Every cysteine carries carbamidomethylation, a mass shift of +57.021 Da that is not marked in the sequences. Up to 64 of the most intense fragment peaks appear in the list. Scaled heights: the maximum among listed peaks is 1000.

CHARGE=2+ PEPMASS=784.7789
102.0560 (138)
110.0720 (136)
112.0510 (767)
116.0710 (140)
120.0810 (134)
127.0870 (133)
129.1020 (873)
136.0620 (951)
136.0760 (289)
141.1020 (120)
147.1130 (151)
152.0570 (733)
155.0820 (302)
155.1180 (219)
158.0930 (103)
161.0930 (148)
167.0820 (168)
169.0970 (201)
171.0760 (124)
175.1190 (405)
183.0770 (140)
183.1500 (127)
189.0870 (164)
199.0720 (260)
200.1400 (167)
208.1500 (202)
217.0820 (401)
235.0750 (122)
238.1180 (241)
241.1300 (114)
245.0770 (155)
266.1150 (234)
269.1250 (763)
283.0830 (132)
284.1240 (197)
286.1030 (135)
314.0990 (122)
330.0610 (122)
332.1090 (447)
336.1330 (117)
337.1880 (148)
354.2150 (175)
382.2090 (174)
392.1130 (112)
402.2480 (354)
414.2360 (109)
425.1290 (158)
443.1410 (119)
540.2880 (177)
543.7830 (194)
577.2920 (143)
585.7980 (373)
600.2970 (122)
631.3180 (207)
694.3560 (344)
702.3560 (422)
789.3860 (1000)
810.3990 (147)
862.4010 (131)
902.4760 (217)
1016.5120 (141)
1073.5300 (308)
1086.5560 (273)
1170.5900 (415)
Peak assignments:
- 175.1190: y1 +R
- 245.0770: b2 +ED
- 158.0930: y1-NH3
- 102.0560: a1
- 217.0820: a2
- 110.0720: H immonium
- 120.0810: F immonium
Best candidate: EDGAIT(ph)HDM(ox)T(ph)FR
Confidence in the match: tentative, 60%
Competing matches: anything else (tentative, 40%)

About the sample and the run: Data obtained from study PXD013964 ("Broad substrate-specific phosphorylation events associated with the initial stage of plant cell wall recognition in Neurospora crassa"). Species: Neurospora crassa. Mycelia lysed, reduced, alkylated, trypsin digested, C18 desalted; 200 µg peptides enriched for phosphopeptides by Fe3+-NTA IMAC; label-free LC-MS/MS on Q Exactive (HF) for global and phospho-proteome. Digested with trypsin.